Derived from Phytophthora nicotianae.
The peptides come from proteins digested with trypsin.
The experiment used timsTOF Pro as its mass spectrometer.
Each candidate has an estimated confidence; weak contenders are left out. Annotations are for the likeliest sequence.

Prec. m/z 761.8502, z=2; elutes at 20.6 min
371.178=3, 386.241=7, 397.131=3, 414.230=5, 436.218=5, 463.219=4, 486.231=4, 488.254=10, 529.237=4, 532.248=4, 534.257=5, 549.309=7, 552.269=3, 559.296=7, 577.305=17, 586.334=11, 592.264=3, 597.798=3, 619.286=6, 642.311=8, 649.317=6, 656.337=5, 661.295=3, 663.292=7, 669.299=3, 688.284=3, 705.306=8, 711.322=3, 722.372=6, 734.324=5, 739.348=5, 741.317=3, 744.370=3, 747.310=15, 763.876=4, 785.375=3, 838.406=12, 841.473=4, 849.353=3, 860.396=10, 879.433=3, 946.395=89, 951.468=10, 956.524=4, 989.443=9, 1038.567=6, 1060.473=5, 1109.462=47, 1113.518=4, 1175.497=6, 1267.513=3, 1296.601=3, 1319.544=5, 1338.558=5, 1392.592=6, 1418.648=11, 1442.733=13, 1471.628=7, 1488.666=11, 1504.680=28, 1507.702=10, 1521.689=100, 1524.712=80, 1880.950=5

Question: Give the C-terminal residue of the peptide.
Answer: Arginine [R].

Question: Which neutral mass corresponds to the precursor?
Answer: First m/z − 1.00728, then × 2: 1521.686 Da.

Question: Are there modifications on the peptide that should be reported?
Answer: The answer is no.

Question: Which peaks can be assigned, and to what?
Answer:
488.254,y4
619.286,y5
734.324,y6
849.353,y7
946.395,y8
1109.462,y9
705.306,y13^2
414.230,b5
577.305,b6
1392.592,y13-NH3
559.296,b6-H2O
656.337,b7-H2O
386.241,a5
549.309,a6

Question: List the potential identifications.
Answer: IGSGVYPDDMPSER (prob. 0.99)

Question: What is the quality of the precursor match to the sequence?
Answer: The calculated m/z is 761.8458, so the error is +5.8 ppm.

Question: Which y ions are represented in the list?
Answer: y4, y5, y6, y7, y8, y9 and y13.

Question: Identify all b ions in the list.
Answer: b5 and b6.